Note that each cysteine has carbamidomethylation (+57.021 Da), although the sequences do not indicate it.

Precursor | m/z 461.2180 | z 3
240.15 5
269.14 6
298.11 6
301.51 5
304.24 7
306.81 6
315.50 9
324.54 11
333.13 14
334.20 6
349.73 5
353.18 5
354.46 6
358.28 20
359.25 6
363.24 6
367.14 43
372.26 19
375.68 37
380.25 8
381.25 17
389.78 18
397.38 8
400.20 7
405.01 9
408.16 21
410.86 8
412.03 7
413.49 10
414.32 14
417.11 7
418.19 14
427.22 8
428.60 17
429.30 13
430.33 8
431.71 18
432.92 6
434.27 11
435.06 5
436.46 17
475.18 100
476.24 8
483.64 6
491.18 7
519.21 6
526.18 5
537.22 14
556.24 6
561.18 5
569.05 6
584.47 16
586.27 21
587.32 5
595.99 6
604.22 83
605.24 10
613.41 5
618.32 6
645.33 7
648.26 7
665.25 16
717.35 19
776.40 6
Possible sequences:
1) K(fo)NHEQLEGNER, probability 0.55
2) (fo)-KNHEQLEGNER, probability 0.35
Fragment annotation for the leading candidate: y2 at 304.24, b5^2 at 333.13, a3 at 380.25, b6^2 at 389.78, y3-18 at 400.20, b3 at 408.16, y7-18^2 at 414.32, y3 at 418.19, y4 at 475.18, y4 13C at 476.24, b4-18 at 519.21, b4 at 537.22, y9^2 at 556.24, y5 or b10^2 at 604.22, y10^2 at 613.41, b5 at 665.25, y6 at 717.35

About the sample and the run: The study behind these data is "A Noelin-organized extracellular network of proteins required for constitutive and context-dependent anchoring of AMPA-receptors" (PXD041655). The study's record names Mus musculus and Rattus norvegicus. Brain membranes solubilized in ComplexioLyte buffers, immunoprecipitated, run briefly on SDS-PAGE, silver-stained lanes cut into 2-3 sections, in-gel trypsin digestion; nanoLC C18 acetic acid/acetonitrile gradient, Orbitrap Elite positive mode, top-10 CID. Conditions of this sample: method: Orbitrap Elite, nanoLC-MS/MS, CID top-10, positive; genotype: wild type; treatment: affinity purification with anti-GluA1-4 antibody mix. The protease used was trypsin. Fragmentation was done with CID. Expect fragment mass errors of up to 0.5 m/z.